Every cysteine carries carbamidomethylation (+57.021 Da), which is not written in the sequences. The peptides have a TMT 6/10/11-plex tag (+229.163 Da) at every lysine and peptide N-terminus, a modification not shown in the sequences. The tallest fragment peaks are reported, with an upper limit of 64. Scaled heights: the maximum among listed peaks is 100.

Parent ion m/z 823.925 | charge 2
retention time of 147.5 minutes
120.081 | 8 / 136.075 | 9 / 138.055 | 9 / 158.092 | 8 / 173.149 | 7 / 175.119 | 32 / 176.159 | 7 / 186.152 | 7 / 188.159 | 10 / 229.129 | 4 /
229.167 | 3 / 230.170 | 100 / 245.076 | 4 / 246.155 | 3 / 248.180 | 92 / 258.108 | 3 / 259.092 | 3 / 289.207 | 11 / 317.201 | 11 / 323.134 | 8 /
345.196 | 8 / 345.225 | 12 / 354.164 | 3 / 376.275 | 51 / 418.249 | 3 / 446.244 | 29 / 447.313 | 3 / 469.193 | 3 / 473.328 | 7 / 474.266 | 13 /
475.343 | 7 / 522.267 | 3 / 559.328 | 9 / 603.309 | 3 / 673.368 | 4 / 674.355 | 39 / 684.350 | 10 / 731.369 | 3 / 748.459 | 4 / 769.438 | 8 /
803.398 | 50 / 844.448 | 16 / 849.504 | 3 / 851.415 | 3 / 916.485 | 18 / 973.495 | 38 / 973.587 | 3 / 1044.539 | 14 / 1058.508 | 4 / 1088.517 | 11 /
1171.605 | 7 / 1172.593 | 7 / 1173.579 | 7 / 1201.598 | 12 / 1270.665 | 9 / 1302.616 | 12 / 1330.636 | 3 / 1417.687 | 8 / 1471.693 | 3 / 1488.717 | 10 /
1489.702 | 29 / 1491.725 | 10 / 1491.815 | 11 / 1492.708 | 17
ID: SELDELQEEVAR (secure, 99%)
Formula: C66[13C]4H116N17[15N]O27
Bonds covered: 11 of 11
Protein's organism: Homo sapiens
Stretches of unproven order: none
Peak identities:
whole tag: 230.170
b5: 803.398
b4: 674.355
y8: 973.495
y1: 175.119
b2: 446.244
b6: 916.485
y7: 844.448
b7: 1044.539
y4: 474.266
y10: 1201.598
b9: 1302.616
y3: 345.225
y9: 1088.517
b1: 317.201
a1: 289.207
b3: 559.328
y1-NH3: 158.092
b8: 1173.579
y2-NH3: 229.129
int. DE: 245.076
y6: 731.369
int. EE: 259.092
y11: 1330.636
y5: 603.309
a2: 418.249
int. QE: 258.108
y2: 246.155

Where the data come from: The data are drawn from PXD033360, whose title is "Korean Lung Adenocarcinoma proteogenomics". Sampled organism(s): Homo sapiens. Recorded for this sample: material: lung tissue; clinical group: never-smoker lung adenocarcinoma without EGFR or ALK alteration; extract: tryptic peptides, high-pH reversed-phase fraction, global proteome; fraction: 21. Protein cleavage by trypsin. Instrument: Q Exactive; fragmentation: HCD.